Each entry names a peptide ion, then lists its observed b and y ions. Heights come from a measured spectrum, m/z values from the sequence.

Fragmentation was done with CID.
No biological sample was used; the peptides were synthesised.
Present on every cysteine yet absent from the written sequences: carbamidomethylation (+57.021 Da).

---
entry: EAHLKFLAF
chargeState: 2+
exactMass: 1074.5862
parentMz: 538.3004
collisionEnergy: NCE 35
peak_mz: [166.086,237.123,338.146,350.207,420.242,438.261,451.230,455.761,473.779,497.276,579.325,625.371,726.393,738.455,839.477,875.514,910.515]
i: [15,17,10,3,2,100,9,48,17,5,3,18,2,17,16,3,15]
ion: ["y1+","y2+","b3+","y3+","b7++","y7++","b4+","b8++","y8++","y4+","b5+","y5+","b6+","y6+","b7+","y7+","b8+"]

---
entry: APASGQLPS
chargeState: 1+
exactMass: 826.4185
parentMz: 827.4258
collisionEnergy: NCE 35
peak_mz: [316.187,512.246,588.299,625.330,659.336,722.383,756.389]
i: [1,15,4,100,1,5,2]
ion: ["y3+","b6+","y6+","b7+","y7+","b8+","y8+"]

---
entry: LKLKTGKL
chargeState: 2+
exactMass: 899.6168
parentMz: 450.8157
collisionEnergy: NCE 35
peak_mz: [242.186,260.197,317.218,355.270,385.268,394.274,418.266,483.365,546.361,584.413,641.434,659.445,769.529,787.540]
i: [25,1,2,8,70,60,11,4,20,1,6,100,4,8]
ion: ["b2+","y2+","y3+","b3+","b7++","y7++","y4+","b4+","y5+","b5+","b6+","y6+","b7+","y7+"]

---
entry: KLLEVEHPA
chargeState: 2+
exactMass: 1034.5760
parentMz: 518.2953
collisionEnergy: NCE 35
peak_mz: [187.108,227.108,242.186,242.660,276.642,292.194,324.167,355.270,356.716,397.706,425.245,453.209,454.248,473.771,484.313,552.278,583.381,681.320,712.424,794.404,849.483,907.488]
i: [55,3,7,2,7,2,8,6,2,1,12,11,9,12,9,18,7,21,10,63,100,47]
ion: ["y2+","y4++","b2+","b4++","y5++","b5++","y3+","b3+","b6++","y7++","b7++","y4+","y8++","b8++","b4+","y5+","b5+","y6+","b6+","y7+","b7+","y8+"]

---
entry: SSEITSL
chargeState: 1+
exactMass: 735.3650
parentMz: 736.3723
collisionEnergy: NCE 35
peak_mz: [304.114,320.182,417.198,433.266,518.246,562.308,605.278,649.340]
i: [20,10,50,14,100,9,93,2]
ion: ["b3+","y3+","b4+","y4+","b5+","y5+","b6+","y6+"]

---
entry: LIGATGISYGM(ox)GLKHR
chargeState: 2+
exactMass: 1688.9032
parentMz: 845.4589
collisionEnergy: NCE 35
peak_mz: [312.178,440.273,513.303,610.378,617.822,626.387,668.346,703.864,713.419,732.375,757.414,788.917,814.435,977.499,1064.531,1234.636,1335.684,1378.740]
i: [10,10,5,10,5,5,15,5,10,40,10,10,100,10,35,15,10,5]
ion: ["y2+","y3+","b6+","y5+","y11++","b7+","y12++","y13++","b8+","y14++","y6+","y15++","y7+","y8+","y9+","y11+","y12+","b14+"]

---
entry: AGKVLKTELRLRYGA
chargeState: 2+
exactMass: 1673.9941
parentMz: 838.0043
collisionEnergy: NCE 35
peak_mz: [356.229,424.759,466.241,469.313,579.325,597.408,603.851,660.393,683.438,709.928,735.426,773.975,793.480,802.486,827.499,848.510,1078.600,1096.684]
i: [20,7,13,20,13,7,7,20,33,13,13,33,40,100,7,20,13,13]
ion: ["b4+","y7++","y4+","b5+","y5+","b6+","y10++","y11++","b12++","y12++","y6+","y13++","b14++","y14++","b8+","y7+","y9+","b10+"]